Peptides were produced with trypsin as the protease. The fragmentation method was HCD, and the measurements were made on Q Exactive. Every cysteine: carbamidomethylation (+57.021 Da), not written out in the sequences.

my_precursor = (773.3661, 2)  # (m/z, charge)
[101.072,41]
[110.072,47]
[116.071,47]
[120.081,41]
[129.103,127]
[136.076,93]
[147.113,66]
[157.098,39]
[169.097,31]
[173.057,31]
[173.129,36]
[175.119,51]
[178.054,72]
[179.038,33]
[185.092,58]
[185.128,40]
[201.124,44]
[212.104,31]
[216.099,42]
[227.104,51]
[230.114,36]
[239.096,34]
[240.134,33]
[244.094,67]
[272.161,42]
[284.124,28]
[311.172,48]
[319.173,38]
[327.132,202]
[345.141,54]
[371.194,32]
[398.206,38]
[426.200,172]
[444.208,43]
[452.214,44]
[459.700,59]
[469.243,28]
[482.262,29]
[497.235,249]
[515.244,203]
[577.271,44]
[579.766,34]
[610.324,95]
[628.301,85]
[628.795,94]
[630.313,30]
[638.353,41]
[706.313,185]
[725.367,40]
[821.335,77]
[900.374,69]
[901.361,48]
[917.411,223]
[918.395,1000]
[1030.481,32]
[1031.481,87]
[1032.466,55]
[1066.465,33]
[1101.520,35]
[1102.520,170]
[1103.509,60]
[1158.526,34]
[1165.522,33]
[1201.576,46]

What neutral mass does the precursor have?
From (m/z − 1.00728) × 2 we get 1544.718 Da.

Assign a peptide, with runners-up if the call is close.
{"DGATVAIPN(deam)EGSNSGR": "99%"}

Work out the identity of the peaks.
173.057 (b2), 173.129 (TV-CO internal), 175.119 (y1), 185.128 (AI internal), 201.124 (TV internal), 212.104 (GAT-H2O internal), 216.099 (a3), 230.114 (GAT internal), 244.094 (b3), 272.161 (ATV internal), 319.173 (y3), 327.132 (b4-H2O), 345.141 (b4), 426.200 (b5-H2O), 444.208 (b5), 459.700 (y9 2+), 497.235 (b6-H2O), 515.244 (b6), 577.271 (y6), 610.324 (b7-H2O), 706.313 (y7), 821.335 (y8), 900.374 (y9-H2O), 901.361 (y9-NH3), 918.395 (y9), 1031.481 (y10), 1102.520 (y11), 1201.576 (y12)

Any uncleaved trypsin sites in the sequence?
No missed sites.

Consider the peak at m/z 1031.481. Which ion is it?
That's y10 at m/z 1031.481, in other words the last 10 residues (IPNEGSNSGR), charge 1+.

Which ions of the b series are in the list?
b2, b3, b4, b5 and b6.